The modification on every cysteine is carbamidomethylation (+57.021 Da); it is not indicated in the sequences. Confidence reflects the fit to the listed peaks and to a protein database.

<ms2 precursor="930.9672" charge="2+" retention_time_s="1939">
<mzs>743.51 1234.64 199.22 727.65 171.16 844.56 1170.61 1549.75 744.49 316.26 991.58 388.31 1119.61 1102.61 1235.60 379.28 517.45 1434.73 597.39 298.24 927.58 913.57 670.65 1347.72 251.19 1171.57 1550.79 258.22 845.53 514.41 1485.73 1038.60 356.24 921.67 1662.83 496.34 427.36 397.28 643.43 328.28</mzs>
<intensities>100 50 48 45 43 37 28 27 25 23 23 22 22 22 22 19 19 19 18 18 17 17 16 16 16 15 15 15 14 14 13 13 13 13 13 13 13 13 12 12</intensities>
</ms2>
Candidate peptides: {"VVIDSLDQM(ox)TPEELQK": 0.99}
Elemental formula: C79H133N19O30S
Theoretical neutral mass: 1859.9186 Da
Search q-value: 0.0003
Peak annotations:
y3 388.31
y4 517.45
y6 743.51
y7 844.56
y8 991.58
y9 1119.61
y10 1234.64
y11 1347.72
y12 1434.73
y13 1549.75
y14 1662.83
b2 199.22
b4 427.36
b5 514.41
y2-NH3 258.22
y9-NH3 1102.61
b5-H2O 496.34
a2 171.16
y6 isotope 744.49
y7 isotope 845.53
y10 isotope 1235.60
y13 isotope 1550.79

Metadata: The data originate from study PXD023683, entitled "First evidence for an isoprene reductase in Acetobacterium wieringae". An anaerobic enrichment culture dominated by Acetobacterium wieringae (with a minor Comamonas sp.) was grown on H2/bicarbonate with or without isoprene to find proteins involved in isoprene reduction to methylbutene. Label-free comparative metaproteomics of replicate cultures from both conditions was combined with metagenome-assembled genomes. Recorded for this sample: organism: enrichment culture (Acetobacterium wieringae and Comamonas sp.); material: cells; medium: H2/bicarbonate minimal medium; treatment: isoprene; time: 10 days. Protein digestion was performed with trypsin. MS/MS on Orbitrap Fusion Lumos, fragmentation by HCD. Expect fragment mass errors of up to 0.5 m/z.